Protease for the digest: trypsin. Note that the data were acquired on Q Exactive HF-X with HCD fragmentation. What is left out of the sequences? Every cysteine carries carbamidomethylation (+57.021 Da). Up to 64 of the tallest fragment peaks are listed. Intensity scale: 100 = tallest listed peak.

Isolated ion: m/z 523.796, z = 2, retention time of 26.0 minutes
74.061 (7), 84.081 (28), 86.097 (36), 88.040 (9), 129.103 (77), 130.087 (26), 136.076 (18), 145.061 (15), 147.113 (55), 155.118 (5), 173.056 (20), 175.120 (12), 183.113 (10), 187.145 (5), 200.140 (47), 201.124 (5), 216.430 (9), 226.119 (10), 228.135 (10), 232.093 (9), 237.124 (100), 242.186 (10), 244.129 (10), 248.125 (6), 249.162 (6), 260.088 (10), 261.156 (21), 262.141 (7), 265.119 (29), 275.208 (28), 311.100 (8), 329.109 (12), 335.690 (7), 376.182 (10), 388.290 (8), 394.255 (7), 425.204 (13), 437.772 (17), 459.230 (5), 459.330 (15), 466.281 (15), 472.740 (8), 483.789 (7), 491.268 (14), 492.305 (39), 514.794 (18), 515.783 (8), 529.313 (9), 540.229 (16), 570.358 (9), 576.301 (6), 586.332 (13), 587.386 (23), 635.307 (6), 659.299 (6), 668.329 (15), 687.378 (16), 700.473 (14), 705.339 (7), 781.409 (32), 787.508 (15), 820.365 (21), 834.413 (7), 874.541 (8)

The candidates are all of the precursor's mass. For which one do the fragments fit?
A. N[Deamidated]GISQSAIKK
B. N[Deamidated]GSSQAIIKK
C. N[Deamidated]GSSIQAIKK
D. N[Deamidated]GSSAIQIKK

Selected: C, N[Deamidated]GSSIQAIKK.

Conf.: secure, 99%
Assigned peaks:
84.081	imm. K-NH3
86.097	imm. L/I
88.040	a1
129.103	y1-H2O
130.087	y1-NH3
145.061	a2
147.113	y1
173.056	b2
232.093	a3
260.088	b3
275.208	y2
329.109	b4-H2O
388.290	y3
394.255	y7^2+
437.772	y8^2+
459.330	y4
466.281	y9^2+
514.794	prec-H2O^2+
570.358	y5-NH3
587.386	y5
659.299	b7
700.473	y6
787.508	y7
874.541	y8